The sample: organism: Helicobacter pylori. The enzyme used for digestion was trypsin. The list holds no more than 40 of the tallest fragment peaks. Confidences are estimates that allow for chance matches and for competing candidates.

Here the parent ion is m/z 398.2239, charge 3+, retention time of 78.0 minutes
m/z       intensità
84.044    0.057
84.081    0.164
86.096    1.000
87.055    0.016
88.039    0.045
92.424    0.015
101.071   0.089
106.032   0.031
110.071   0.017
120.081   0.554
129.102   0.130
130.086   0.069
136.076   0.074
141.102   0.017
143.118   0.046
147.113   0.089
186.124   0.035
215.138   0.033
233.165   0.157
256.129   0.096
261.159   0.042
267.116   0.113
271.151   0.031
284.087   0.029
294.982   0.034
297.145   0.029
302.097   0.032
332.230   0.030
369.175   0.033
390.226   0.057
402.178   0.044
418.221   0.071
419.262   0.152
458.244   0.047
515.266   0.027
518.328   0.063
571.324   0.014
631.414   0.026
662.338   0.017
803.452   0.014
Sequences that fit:
#1 FIEGDLVSK[Carbamidomethyl]K [90%]
Modifications: carbamidomethylation on K9
Elemental formula: C54H89N13O17
Monoisotopic mass: 1191.6499 Da
Error: -0.1 ppm
Backbone bonds with an ion: 6 of 9
Taxon: Helicobacter pylori
Stretches of unproven order: F1-I2, E3-D5
Peaks accounted for:
- 84.044: E-H2O immonium
- 84.081: K-NH3 immonium
- 86.096: L/I immonium
- 88.039: D immonium
- 120.081: F immonium
- 129.102: y1-H2O
- 130.086: y1-NH3
- 147.113: y1
- 233.165: a2
- 261.159: b2
- 284.087: int(EGD-H2O)
- 302.097: int(EGD)
- 332.230: y2
- 419.262: y3
- 458.244: y8-NH3^2
- 515.266: b9-NH3^2
- 518.328: y4
- 631.414: y5